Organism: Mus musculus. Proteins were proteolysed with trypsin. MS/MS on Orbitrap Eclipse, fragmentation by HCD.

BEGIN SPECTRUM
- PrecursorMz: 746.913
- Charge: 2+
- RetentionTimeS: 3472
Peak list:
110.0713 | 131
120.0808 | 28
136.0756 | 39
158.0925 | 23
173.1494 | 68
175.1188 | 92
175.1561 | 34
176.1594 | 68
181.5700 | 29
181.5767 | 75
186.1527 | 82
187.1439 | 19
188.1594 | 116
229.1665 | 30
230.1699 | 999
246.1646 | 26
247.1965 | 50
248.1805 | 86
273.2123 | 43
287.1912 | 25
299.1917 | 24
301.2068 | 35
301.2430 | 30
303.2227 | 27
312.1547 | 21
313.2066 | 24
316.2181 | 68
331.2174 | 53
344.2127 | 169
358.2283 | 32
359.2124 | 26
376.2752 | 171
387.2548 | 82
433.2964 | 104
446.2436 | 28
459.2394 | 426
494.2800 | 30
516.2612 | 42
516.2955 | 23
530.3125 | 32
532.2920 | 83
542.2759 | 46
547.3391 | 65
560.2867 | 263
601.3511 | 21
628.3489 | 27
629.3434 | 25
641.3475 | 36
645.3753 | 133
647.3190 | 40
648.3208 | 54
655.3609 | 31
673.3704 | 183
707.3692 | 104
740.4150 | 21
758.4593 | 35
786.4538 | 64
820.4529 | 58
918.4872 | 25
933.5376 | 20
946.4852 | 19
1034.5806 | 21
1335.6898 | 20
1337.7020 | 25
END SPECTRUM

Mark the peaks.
[(230.17, "intact tag"), (459.24, "b2"), (560.29, "b3"), (673.37, "b4"), (376.28, "y1"), (344.21, "b1"), (645.38, "a4"), (707.37, "y4"), (433.30, "y2"), (532.29, "a3"), (316.22, "a1"), (547.34, "y3"), (786.45, "b5"), (820.45, "y5"), (542.28, "b3-H2O"), (758.46, "a5"), (530.31, "y3-NH3"), (655.36, "b4-H2O"), (918.49, "a6"), (1034.58, "y7"), (933.54, "y6"), (946.49, "b6")]

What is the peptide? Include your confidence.
- [TMT6plex]-NDTLLC[Carbamidomethyl]NGK[TMT6plex] (0.99)